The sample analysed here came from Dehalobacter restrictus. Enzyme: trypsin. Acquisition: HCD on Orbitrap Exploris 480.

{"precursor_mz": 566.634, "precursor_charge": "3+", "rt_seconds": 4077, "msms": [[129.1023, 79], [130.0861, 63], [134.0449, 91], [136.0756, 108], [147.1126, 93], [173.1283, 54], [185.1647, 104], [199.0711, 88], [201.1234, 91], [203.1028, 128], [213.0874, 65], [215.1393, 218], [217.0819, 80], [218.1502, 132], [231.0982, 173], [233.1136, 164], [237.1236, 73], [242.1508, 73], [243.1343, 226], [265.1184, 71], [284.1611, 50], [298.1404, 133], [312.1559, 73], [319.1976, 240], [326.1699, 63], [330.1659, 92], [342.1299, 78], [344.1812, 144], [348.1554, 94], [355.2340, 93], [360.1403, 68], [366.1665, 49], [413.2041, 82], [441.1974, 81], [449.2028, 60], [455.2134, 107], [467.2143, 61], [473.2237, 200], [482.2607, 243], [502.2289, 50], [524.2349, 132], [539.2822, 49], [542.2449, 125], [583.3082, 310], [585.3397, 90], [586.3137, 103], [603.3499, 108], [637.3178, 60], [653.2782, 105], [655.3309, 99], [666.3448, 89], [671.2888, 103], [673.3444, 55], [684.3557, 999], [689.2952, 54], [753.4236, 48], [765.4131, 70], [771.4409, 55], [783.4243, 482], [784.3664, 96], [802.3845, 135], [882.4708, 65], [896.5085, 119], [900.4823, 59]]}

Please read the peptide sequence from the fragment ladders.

Precursor: m/z 566.634; charge: 3+; neutral mass: 1696.880 Da.

Series: y; read from: C-terminus; start: water plus a proton (19.018):
y1 147.1126: +128.0948 = K
y2 218.1502: +71.0376 = A
y3 319.1976: +101.0474 = T
y4 482.2607: +163.0631 = Y
y5 583.3082: +101.0475 = T
y6 684.3557: +101.0475 = T
y7 783.4243: +99.0686 = V
y8 896.5085: +113.0842 = L/I
How far from the last y ion to MH+? 801.38 = residues not identified by this step

The b ladder begins at 1.007 (a proton) and is read from the N-terminus:
b2 243.1343: +242.1270 = a gap consistent with E + L/I, or K + N
b3 344.1812: +101.0469 = T
b4 473.2237: +129.0425 = E
b5 586.3137: +113.0900 = L/I
b6 673.3444: +87.0307 = S
b7 802.3845: +129.0401 = E

Putting the steps together: [242.1270 Da]TELSELVTTYTAK. This is not a full sequence. I and L are not distinguished.

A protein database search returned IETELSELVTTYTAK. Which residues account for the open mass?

IE accounts for the 242.1270 gap (calc. 242.127).
The whole peptide comes to 1696.877 Da, against 1696.880 measured.

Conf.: almost certain
Fragment ions: y1-H2O = 129.10 | y1-NH3 = 130.09 | imm(Y) = 136.08 | y1 = 147.11 | int. SE-H2O = 199.07 | y2-NH3 = 201.12 | int. TT = 203.10 | int. ET-H2O = 213.09 | a2 = 215.14 | int. SE = 217.08 | y2 = 218.15 | int. ET = 231.10 | int. TY-CO = 237.12 | b2 = 243.13 | int. TY = 265.12 | int. ELS-H2O = 312.16 | y3 = 319.20 | b3-H2O = 326.17 | int. ELS = 330.17 | int. ETE-H2O = 342.13 | b3 = 344.18 | int. TTY-H2O = 348.16 | int. ETE = 360.14 | int. TTY = 366.17 | b4-H2O = 455.21 | int. TTYT = 467.21 | b4 = 473.22 | y4 = 482.26 | y5 = 583.31 | b5 = 586.31 | b6-H2O = 655.33 | y6-H2O = 666.34 | b6 = 673.34 | y6 = 684.36 | y7-H2O = 765.41 | y7 = 783.42 | b7-H2O = 784.37 | b7 = 802.38 | y8 = 896.51